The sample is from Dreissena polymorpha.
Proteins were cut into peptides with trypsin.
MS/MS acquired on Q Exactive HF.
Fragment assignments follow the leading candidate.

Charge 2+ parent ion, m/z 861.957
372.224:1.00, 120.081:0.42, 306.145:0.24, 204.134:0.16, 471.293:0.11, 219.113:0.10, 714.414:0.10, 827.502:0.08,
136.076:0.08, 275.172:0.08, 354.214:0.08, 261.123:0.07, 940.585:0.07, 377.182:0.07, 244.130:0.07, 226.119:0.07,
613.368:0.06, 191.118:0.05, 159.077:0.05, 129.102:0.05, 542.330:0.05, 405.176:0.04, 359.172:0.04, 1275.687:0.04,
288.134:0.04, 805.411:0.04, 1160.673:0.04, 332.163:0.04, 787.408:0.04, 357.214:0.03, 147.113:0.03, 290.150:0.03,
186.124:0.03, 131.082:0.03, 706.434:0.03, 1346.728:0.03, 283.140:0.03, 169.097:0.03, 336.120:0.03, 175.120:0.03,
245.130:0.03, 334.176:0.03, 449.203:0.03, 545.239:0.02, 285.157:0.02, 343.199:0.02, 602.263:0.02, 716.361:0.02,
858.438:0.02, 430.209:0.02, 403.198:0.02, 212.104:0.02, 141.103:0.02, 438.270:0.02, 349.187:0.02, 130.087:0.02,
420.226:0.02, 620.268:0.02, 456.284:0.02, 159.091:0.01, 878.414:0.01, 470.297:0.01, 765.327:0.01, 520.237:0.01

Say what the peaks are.
147.113 -> y1 +K; 204.134 -> y2 +G; 275.172 -> y3 +A; 372.224 -> y4 +P; 471.293 -> y5 +V; 542.330 -> y6 +A; 613.368 -> y7 +A; 714.414 -> y8 +T; 827.502 -> y9 +L; 940.585 -> y10 +L; 1160.673 -> y12 +GY; 1275.687 -> y13 +D; 1346.728 -> y14 +A; 159.077 -> b2 +SA; 306.145 -> b3 +F; 377.182 -> b4 +A; 620.268 -> b7 +ADG; 129.102 -> y1-H2O; 130.087 -> y1-NH3; 186.124 -> y2-H2O; 354.214 -> y4-H2O; 288.134 -> b3-H2O; 359.172 -> b4-H2O; 430.209 -> b5-H2O; 545.239 -> b6-H2O; 602.263 -> b7-H2O; 765.327 -> b8-H2O; 131.082 -> a2; 349.187 -> a4; 141.103 -> internal PA-CO; 169.097 -> internal PA; 191.118 -> internal AF-CO; 219.113 -> internal AF; 226.119 -> internal PAG; 244.130 -> internal TAA; 290.150 -> internal AFA; 334.176 -> internal GYL; 336.120 -> internal DGY; 343.199 -> internal TAAV; 357.214 -> internal LTAA; 405.176 -> internal FAAD; 449.203 -> internal DGYL; 120.081 -> Imm-F; 136.076 -> Imm-Y

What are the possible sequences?
SAFAADGYLLTAAVPAGK
Match probability: 99%

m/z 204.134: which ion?
Ion y2 is the peak at m/z 204.134: the last 2 residues (GK), charge 1+.

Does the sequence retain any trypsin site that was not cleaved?
No.